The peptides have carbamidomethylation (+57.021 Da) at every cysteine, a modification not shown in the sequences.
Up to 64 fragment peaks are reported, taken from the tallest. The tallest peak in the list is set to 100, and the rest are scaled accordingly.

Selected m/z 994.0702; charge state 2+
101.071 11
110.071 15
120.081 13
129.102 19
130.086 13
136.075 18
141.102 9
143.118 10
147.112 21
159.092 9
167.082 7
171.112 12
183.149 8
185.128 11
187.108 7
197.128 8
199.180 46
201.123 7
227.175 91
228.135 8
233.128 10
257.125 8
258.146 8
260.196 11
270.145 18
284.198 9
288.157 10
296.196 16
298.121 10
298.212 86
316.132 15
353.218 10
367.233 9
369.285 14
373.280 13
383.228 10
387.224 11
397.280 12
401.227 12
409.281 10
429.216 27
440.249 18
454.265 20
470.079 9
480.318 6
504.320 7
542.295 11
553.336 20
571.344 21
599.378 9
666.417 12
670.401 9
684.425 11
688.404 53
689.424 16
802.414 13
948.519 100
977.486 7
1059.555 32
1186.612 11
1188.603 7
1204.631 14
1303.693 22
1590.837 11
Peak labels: 147.112 (y(1)); 260.196 (y(2)); 373.280 (y(3)); 504.320 (y(4)); 688.404 (y(6)); 948.519 (y(8)); 1204.631 (y(10)); 1303.693 (y(11)); 1590.837 (y(14)); 227.175 (b(2)); 298.212 (b(3)); 397.280 (b(4)); 571.344 (b(6)); 684.425 (b(7)); 129.102 (y(1)-18); 130.086 (y(1)-17); 1059.555 (y(9)-17); 553.336 (b(6)-18); 666.417 (b(7)-18); 199.180 (a(2)); 369.285 (a(4)); 143.118 (int AV-28); 171.112 (int AV); 185.128 (int LA); 187.108 (int VS); 201.123 (int SL); 228.135 (int VQ); 257.125 (int QQ); 258.146 (int AVS); 284.198 (int LAV); 298.121 (int PSM-18); 316.132 (int PSM); 387.224 (int VSSL); 429.216 (int PSML); 542.295 (int PSMLI); 101.071 (imm. Q); 136.075 (imm. Y)
Ranking:
#1 ILAVSSLVQQPYPSMLIK, firm
Formula: C92H155N21O25S
Calculated mass: 1986.1224 Da
Error: +1.7 ppm
Matched intensity: 73%
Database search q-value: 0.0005
Observed mass: 1986.126 Da
Stretches of unproven order: P11-Y12, P13-S14

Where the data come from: Digestion enzyme: trypsin. Data were collected on Q Exactive. Processing: isotope clusters collapsed and converted to charge 1; other peaks left as measured.